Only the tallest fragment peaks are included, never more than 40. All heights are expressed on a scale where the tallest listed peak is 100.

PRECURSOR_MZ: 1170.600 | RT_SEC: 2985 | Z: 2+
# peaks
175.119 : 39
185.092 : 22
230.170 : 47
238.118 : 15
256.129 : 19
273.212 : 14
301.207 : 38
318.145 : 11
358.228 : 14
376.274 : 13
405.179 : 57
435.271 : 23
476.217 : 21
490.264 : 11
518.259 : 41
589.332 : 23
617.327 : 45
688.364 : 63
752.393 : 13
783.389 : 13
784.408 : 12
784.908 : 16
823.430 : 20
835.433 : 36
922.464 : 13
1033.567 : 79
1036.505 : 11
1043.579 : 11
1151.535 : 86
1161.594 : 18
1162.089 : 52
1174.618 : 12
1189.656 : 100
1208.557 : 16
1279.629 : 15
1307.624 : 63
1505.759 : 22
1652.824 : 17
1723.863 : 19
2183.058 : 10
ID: (+229.16)-AGC(+57.02)VAFSNDGVPIASTELFR [almost certain, 99%]
Modified residues: a TMT 6/10/11-plex tag on the N-terminus and carbamidomethylation on C3; Formula: C100[13C]4H163N26[15N]O32S; Calculated monoisotopic mass: 2339.1783 Da; Explained intensity: 80%; Backbone bonds with an ion: 15 of 19; From protein: Dihydroorotase (pyrC, A0ABX6NHQ6); Position in protein: 145-164; Protein's organism: Oceanidesulfovibrio marinus; Order not shown by the fragments: P12-I13, S15-E17, L18-F19
Annotation: 175.119 -> y1, 435.271 -> y3, 752.393 -> y6, 823.430 -> y7, 1033.567 -> y9, 1189.656 -> y11, 1505.759 -> y14, 1652.824 -> y15, 1723.863 -> y16, 301.207 -> b1, 358.228 -> b2, 518.259 -> b3, 617.327 -> b4, 688.364 -> b5, 835.433 -> b6, 922.464 -> b7, 1036.505 -> b8, 1151.535 -> b9, 1208.557 -> b10, 1307.624 -> b11, 273.212 -> a1, 490.264 -> a3, 589.332 -> a4, 1279.629 -> a11, 1161.594 -> precursor-18^2, 1162.089 -> precursor-17^2, 230.170 -> whole tag

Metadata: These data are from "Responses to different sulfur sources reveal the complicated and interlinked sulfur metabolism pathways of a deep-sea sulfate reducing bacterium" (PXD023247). Organism of origin: Oceanidesulfovibrio marinus. Sample details: run type: fraction series; strain: CS1; material: cells. The proteins had been digested by trypsin. MS2 spectra: HCD, acquired on Q Exactive Plus.